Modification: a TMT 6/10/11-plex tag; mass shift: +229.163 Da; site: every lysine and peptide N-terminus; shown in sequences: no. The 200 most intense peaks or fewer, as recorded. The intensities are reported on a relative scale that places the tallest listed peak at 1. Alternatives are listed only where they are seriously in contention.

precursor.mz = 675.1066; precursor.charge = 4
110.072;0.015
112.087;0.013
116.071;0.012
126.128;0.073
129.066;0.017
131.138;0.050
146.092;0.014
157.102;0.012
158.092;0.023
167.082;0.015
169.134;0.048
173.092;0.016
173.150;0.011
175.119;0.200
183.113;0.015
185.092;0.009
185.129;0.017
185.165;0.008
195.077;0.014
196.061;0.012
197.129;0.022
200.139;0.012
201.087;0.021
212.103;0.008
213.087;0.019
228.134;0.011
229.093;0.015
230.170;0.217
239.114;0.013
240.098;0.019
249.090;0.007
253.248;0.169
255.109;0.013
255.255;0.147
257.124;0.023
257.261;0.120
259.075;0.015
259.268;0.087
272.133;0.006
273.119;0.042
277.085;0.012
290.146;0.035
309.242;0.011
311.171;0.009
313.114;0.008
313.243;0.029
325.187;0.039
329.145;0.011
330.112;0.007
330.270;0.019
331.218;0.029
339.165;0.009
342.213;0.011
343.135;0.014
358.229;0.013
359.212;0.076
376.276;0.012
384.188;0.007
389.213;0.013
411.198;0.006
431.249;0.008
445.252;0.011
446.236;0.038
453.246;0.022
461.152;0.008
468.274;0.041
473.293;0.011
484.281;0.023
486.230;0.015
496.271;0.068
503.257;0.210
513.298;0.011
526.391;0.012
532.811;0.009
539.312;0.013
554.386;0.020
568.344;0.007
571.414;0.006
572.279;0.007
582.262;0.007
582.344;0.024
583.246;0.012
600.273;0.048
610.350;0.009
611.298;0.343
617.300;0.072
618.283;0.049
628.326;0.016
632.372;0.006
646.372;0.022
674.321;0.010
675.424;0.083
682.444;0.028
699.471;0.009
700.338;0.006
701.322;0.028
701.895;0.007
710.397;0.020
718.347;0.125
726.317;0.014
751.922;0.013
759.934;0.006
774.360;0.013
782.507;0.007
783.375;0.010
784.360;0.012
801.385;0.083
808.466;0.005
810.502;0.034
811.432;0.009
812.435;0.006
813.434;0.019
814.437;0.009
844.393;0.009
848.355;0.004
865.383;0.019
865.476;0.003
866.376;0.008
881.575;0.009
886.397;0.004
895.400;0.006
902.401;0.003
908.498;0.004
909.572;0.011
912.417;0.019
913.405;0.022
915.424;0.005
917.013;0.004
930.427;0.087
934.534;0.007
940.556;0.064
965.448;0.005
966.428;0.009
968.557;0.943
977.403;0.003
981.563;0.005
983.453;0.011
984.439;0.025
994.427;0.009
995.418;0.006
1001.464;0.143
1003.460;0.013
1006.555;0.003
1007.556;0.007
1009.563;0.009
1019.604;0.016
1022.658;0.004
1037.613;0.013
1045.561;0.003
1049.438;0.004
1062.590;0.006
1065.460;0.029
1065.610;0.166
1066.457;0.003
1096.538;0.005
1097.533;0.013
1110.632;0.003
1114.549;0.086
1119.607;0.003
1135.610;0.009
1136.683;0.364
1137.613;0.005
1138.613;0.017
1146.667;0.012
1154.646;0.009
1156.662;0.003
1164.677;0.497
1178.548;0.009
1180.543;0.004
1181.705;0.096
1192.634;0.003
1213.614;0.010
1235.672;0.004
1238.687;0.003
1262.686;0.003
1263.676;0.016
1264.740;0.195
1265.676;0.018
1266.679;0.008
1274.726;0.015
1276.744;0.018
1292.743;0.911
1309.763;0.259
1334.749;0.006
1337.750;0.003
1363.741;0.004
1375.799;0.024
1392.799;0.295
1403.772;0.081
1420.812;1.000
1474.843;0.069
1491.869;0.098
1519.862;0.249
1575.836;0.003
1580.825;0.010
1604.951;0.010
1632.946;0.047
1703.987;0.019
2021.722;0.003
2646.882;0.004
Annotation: 175.12 = y1 +R, 290.15 = y2 +D, 389.21 = y3 +V, 446.24 = y4 +G, 503.26 = y5 +G, 617.30 = y6 +N, 718.35 = y7 +T, 865.38 = y8 +M[Oxidation], 994.43 = y9 +E, 1065.46 = y10 +A, 1178.55 = y11 +I, 359.21 = b1 +E, 496.27 = b2 +H, 611.30 = b3 +D, 968.56 = b4 +K, 1065.61 = b5 +P, 1164.68 = b6 +V, 1292.74 = b7 +Q, 1519.86 = b9 +QV, 1632.95 = b10 +I, 1703.99 = b11 +A, 917.01 = b12 2+ +E, 158.09 = y1-NH3, 272.13 = y2-H2O, 273.12 = y2-NH3, 486.23 = y5-NH3, 600.27 = y6-NH3, 700.34 = y7-H2O, 701.32 = y7-NH3, 801.39 = y8-CH4SO, 848.36 = y8-NH3, 930.43 = y9-CH4SO, 977.40 = y9-NH3, 1001.46 = y10-CH4SO, 1114.55 = y11-CH4SO, 1213.61 = y12-CH4SO, 1146.67 = b6-H2O, 1274.73 = b7-H2O, 1403.77 = b8-NH3, 701.90 = b8-H2O 2+, 751.92 = b9-NH3 2+, 808.47 = b10-NH3 2+, 908.50 = b12-NH3 2+, 331.22 = a1, 468.27 = a2, 940.56 = a4, 1037.61 = a5, 1136.68 = a6, 1264.74 = a7, 1491.87 = a9, 1604.95 = a10, 169.13 = internal-PV-CO, 173.09 = internal-AE-CO, 185.13 = internal-IA, 197.13 = internal-PV, 200.14 = internal-VQ-CO, 201.09 = internal-AE, 228.13 = internal-VQ, 229.09 = internal-NGG, 249.09 = internal-M[Oxidation]T, 257.12 = internal-QQ, 259.08 = internal-EM[Oxidation]-H2O, 277.09 = internal-EM[Oxidation], 325.19 = internal-PVQ, 329.15 = internal-GGVD, 453.25 = internal-PVQQ, 473.29 = internal-DK, 554.39 = internal-KPV, 610.35 = internal-HDK, 682.44 = internal-KPVQ, 110.07 = immonium H, 112.09 = immonium R-NH3, 230.17 = tag ion, 126.13 = reporter ion, 131.14 = reporter ion, 1066.46 = y10 M+1
Likeliest peptide: EHDKPVQQVIAEM[Oxidation]TNGGVDR (99%)
Monoisotopic mass: 2696.3958 Da; Matched intensity: 64%; Backbone bonds with an ion: 18 of 19; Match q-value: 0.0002; Stretches of unproven order: Q8-V9

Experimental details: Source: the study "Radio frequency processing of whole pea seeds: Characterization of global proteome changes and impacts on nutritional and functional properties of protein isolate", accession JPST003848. Source organism: Lathyrus oleraceus subsp. oleraceus. Sample details: material: seed protein isolate. Proteolytic enzyme: trypsin. Measured on Q Exactive.